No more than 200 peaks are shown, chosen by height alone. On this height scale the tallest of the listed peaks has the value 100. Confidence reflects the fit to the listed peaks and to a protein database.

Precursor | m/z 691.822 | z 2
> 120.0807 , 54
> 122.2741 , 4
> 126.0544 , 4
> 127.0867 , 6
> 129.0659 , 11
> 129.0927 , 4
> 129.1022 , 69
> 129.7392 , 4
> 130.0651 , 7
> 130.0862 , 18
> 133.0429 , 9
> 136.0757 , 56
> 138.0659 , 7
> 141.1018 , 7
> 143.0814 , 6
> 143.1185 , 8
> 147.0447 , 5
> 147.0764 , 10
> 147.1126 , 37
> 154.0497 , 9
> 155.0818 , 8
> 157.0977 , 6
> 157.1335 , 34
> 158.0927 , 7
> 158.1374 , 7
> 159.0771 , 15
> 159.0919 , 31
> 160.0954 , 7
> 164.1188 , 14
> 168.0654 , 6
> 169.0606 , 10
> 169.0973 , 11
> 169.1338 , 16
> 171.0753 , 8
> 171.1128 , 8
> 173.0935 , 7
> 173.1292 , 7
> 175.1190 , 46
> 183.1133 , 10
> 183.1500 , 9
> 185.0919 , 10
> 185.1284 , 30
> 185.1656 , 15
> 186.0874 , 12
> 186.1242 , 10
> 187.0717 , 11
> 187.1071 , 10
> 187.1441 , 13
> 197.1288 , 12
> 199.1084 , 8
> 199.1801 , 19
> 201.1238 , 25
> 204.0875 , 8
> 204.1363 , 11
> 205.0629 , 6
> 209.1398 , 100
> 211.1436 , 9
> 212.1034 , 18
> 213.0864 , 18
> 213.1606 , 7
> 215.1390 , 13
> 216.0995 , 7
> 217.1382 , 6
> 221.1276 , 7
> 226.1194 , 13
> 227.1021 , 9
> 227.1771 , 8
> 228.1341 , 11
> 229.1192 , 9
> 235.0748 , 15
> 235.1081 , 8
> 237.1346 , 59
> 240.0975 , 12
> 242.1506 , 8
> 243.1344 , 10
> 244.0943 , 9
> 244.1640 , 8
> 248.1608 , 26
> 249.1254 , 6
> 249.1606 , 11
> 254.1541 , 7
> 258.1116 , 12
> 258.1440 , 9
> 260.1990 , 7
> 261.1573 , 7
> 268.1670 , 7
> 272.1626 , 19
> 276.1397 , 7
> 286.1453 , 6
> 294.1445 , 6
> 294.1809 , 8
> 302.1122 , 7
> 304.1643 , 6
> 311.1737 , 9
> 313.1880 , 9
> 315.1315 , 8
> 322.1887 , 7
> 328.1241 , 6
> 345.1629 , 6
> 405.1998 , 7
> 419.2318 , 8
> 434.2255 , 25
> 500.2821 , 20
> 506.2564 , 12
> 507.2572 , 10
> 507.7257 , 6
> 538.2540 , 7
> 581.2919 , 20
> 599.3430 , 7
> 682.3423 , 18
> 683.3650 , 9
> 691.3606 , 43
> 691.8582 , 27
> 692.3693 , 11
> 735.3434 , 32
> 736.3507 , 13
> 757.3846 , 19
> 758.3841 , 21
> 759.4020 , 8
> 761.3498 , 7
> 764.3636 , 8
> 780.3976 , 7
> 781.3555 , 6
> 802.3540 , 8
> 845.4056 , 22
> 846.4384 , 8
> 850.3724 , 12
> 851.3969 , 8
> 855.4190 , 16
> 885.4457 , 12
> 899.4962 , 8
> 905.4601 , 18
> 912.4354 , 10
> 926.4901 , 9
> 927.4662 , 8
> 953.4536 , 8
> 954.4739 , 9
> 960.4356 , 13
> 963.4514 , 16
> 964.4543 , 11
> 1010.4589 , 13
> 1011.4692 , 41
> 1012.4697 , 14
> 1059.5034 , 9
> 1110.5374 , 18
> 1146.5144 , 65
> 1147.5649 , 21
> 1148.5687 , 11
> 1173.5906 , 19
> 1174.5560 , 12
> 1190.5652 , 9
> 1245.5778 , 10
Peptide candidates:
* HVWDYTFGETK | very strong
Mods: none
Chemical formula: C65H87N15O19
Share of listed intensity explained: 30%
Bond coverage: 9 of 10
Measured neutral mass: 1381.629 Da
Order not shown by the fragments: G8-E9
Peak identities: 209.1398: a2, 129.1022: y1-H2O, 1146.5144: y9, 237.1346: b2, 136.0757: immonium Y, 120.0807: immonium F, 147.1126: y1, 159.0919: immonium W, 248.1608: y2, 434.2255: y4, 845.4056: y7, 581.2919: y5, 682.3423: y6, 130.0862: y1-NH3, 960.4356: y8, 1245.5778: y10, 802.3540: b6, 405.1998: b3-H2O, 160.0954: immonium W iso1

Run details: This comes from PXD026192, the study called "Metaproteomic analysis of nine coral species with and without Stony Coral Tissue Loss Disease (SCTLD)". Sample conditions: organism: Pseudodiploria strigosa; material: coral nubbin (tissue with skeleton). Proteolytic enzyme: trypsin. Measurements were performed with Orbitrap Fusion Lumos as the instrument.